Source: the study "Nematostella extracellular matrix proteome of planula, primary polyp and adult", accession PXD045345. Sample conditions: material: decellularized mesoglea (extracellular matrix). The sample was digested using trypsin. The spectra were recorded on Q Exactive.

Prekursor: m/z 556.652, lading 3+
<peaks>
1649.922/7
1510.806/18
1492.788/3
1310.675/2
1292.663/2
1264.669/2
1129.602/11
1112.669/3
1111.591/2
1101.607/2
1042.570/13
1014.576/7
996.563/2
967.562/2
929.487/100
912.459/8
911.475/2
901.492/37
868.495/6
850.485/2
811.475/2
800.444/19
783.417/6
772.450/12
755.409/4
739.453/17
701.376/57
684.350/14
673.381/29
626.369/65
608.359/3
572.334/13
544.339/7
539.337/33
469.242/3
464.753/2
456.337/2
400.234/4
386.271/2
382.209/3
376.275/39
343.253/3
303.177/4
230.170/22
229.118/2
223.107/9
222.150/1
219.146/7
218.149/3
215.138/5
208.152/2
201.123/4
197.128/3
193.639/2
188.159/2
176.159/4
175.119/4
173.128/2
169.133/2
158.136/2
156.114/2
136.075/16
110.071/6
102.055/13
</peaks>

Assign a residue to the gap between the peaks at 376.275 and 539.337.
The spacing of 163.062 matches tyrosine (Y), whose residue mass is 163.063.

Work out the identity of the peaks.
| m/z | ion |
|---|---|
| 102.055 | E immonium |
| 136.075 | Y immonium |
| 173.128 | IS-CO internal |
| 193.639 | b1++ |
| 201.123 | IS internal |
| 222.150 | b2++ |
| 229.118 | EV internal |
| 230.170 | whole tag |
| 376.275 | y1 |
| 386.271 | b1 |
| 539.337 | y2 |
| 544.339 | a3 |
| 572.334 | b3 |
| 608.359 | y3-H2O |
| 626.369 | y3 |
| 673.381 | a4 |
| 684.350 | b4-NH3 |
| 701.376 | b4 |
| 739.453 | y4 |
| 772.450 | a5 |
| 783.417 | b5-NH3 |
| 800.444 | b5 |
| 850.485 | y5-H2O |
| 868.495 | y5 |
| 901.492 | a6 |
| 911.475 | b6-H2O |
| 912.459 | b6-NH3 |
| 929.487 | b6 |
| 967.562 | y6 |
| 1014.576 | a7 |
| 1042.570 | b7 |
| 1101.607 | a8 |
| 1111.591 | b8-H2O |
| 1129.602 | b8 |
| 1264.669 | y9-H2O |
| 1292.663 | b9 |

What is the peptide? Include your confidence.
[+229.1629]-RGEEVEISYK[+229.1629]
Probability correct: 99%

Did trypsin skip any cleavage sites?
1; cleavage was missed after R1.

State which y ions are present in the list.
y1, y2, y3, y4, y5 and y6.